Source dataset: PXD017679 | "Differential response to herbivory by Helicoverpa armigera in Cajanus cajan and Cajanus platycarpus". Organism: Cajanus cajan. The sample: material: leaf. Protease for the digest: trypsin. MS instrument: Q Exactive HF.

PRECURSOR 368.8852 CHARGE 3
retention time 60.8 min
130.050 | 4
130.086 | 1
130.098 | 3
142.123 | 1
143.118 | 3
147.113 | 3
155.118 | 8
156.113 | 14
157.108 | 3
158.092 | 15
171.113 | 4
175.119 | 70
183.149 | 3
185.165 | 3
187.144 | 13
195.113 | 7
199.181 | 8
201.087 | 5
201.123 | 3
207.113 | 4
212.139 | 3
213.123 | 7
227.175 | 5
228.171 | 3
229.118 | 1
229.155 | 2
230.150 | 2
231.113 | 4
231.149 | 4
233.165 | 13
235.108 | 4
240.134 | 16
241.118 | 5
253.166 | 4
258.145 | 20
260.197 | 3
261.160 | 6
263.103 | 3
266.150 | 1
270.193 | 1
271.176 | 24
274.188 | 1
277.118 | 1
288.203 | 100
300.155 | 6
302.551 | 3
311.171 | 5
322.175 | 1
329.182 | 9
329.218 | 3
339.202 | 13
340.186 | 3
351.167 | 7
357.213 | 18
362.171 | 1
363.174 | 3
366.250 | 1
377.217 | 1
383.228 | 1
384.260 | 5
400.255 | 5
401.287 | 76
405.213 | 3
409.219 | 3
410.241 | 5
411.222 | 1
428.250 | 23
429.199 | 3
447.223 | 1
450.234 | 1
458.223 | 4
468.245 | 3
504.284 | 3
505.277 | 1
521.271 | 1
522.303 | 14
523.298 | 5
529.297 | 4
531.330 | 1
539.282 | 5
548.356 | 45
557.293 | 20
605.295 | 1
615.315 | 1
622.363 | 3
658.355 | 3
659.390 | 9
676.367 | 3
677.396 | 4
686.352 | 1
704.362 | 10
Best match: KEVAEFILR
Reliability: 99%
PTMs: none | Elemental formula: C51H85N13O14 | Calculated monoisotopic mass: 1103.6339 Da | Explained intensity: 75% | Protein match: Alanine aminotransferase 2 (KK1_012566, A0A151TGW4) | Location: 114-122 | Order taken from the database: K1-E2
Explained peaks:
ion	m/z
y2	288.20
y3	401.29
y1	175.12
y4	548.36
y2-NH3	271.18
b4	428.25
b2	258.15
b5	557.29
b3	357.21
b2-H2O	240.13
y1-NH3	158.09
y5++	339.20
internal FI-CO	233.17
b6	704.36
y5-H2O	659.39
internal IL-CO	199.18
internal FI	261.16
internal EVA	300.16
internal AE	201.09
b4-H2O	410.24
y3-NH3	384.26
b2-NH3	241.12
internal IL	227.18
a4	400.26
b5-H2O	539.28
internal VA	171.11
y5	677.40
a5	529.30
b3-NH3	340.19
y1-H2O	157.11
a3	329.22
internal VA-CO	143.12
a6	676.37
internal EVAE	429.20
internal EV-CO	201.12
a2	230.15
b4-NH3	411.22
b6-H2O	686.35
internal EF	277.12
y2-H2O	270.19
internal EV	229.12
y4-NH3	531.33
internal VAEF	447.22